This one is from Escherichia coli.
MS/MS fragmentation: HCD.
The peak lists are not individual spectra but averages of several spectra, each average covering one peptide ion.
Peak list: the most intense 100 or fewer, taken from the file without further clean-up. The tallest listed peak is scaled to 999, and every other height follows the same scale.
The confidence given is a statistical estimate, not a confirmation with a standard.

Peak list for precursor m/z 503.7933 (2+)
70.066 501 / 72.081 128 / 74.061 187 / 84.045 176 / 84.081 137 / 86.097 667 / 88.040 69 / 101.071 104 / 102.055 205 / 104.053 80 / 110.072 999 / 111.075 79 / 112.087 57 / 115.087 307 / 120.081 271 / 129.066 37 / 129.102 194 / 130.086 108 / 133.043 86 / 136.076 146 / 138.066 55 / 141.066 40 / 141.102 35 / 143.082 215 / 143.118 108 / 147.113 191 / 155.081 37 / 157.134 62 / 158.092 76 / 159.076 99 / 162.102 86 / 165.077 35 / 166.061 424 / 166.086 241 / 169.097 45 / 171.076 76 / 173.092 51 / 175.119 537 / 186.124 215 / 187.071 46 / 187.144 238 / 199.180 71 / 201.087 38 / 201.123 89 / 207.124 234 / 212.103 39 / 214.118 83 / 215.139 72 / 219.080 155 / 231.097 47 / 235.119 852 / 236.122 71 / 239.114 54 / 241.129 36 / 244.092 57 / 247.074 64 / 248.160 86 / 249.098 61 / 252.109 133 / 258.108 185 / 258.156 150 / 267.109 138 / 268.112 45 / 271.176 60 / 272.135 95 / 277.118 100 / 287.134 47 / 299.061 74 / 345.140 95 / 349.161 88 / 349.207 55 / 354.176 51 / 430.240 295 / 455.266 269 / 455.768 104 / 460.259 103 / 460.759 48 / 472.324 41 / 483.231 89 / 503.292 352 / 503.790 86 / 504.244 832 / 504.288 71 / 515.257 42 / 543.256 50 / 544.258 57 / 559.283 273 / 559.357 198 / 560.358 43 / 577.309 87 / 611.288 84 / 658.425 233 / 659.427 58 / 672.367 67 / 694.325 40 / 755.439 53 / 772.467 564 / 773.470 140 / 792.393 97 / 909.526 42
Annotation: 175.12 -> y1, 472.32 -> y4, 559.36 -> y5, 658.43 -> y6, 772.47 -> y7, 909.53 -> y8, 455.27 -> y8++, 235.12 -> b2, 349.16 -> b3, 158.09 -> y1-NH3, 271.18 -> y2-NH3, 755.44 -> y7-NH3, 207.12 -> a2, 503.79 -> parent++, 141.07 -> internal SA-H2O, 159.08 -> internal SA, 186.12 -> internal NV-CO, 214.12 -> internal NV, 252.11 -> internal HN, 70.07 -> imm P, 72.08 -> imm V, 86.10 -> imm L/I, 110.07 -> imm H, 112.09 -> imm R-NH3, 111.08 -> imm H isotope, 236.12 -> b2 isotope, 455.77 -> y8++ isotope, 504.29 -> parent++ isotope, 560.36 -> y5 isotope, 659.43 -> y6 isotope, 773.47 -> y7 isotope
Likeliest peptide: PHNVSAIIR
Est. probability: 99%
Alternative assignments: nothing close
Molecular formula: C44H75N15O12
Monoisotopic mass: 1005.5720 Da
Bonds covered: 6 of 8
Protein: tRNA (guanosine(18)-2'-O)-methyltransferase (trmH, P0AGJ2)
Location: 30-38